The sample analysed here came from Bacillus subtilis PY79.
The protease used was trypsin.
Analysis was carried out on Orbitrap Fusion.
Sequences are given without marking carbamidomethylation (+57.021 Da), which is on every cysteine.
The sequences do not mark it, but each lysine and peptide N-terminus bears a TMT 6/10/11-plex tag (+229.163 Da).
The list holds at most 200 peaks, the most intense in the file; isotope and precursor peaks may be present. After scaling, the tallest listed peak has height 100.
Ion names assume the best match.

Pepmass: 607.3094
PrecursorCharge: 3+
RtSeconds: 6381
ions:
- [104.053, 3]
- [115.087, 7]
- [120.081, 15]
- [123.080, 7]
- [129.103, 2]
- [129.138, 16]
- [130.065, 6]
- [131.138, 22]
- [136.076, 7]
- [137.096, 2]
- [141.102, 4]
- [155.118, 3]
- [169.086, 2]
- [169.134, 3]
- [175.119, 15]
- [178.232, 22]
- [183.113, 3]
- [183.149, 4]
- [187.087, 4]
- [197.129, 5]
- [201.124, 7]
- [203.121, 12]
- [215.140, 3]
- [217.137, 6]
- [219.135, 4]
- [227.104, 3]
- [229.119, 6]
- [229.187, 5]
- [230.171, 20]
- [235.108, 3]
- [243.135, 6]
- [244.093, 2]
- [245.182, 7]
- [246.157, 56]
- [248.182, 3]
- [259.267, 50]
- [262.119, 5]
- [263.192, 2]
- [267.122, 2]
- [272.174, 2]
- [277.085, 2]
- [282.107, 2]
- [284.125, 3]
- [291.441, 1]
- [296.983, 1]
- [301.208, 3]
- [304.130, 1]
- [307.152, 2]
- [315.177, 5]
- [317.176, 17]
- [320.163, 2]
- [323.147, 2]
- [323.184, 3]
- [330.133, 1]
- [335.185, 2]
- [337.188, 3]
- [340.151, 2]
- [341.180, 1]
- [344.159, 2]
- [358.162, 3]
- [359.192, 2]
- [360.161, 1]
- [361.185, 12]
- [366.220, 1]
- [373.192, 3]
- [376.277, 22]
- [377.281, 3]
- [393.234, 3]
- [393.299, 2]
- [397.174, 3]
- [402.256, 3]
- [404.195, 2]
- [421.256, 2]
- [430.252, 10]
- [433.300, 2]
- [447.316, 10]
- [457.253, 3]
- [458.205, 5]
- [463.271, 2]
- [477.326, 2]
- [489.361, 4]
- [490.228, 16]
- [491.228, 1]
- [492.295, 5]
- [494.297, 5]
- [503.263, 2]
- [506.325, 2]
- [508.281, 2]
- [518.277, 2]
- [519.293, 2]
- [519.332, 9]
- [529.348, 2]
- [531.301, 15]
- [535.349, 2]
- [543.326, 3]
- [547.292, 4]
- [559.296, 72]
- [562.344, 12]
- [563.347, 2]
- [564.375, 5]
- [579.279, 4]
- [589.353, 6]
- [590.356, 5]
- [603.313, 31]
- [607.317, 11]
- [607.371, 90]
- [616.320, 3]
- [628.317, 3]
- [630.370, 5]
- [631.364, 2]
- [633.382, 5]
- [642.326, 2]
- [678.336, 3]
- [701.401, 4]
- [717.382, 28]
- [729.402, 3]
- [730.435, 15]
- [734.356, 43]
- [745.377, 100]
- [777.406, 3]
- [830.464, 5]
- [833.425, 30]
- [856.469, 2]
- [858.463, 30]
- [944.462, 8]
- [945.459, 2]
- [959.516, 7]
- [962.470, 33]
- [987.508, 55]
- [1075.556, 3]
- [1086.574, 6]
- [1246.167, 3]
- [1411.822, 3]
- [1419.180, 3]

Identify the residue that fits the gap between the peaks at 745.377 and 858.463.
Delta = 113.086; match: leucine or isoleucine (L/I) (residue mass 113.084).

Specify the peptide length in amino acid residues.
It has 13 residues.

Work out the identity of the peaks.
104.053 -> imm M, 129.138 -> reporter, 131.138 -> reporter, 175.119 -> y1, 201.124 -> int(EV-CO), 215.140 -> int(IE-CO), 229.119 -> int(EV), 230.171 -> intact tag, 243.135 -> int(IE), 246.157 -> y2, 301.208 -> b1, 340.151 -> int(IED-H2O), 344.159 -> y3-NH3, 358.162 -> int(IED), 360.161 -> int(EVM), 361.185 -> y3, 402.256 -> a2, 430.252 -> b2, 490.228 -> y4, 491.228 -> y4+i, 531.301 -> a3, 559.296 -> b3, 603.313 -> y5, 717.382 -> a4, 734.356 -> y6, 745.377 -> b4, 830.464 -> a5, 833.425 -> y7, 858.463 -> b5, 944.462 -> y8-H2O, 945.459 -> y8-H2O+i, 959.516 -> a6, 962.470 -> y8, 987.508 -> b6, 1075.556 -> y9, 1086.574 -> b7

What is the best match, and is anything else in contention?
AEEWIEVMIEDAR - very strong, 99%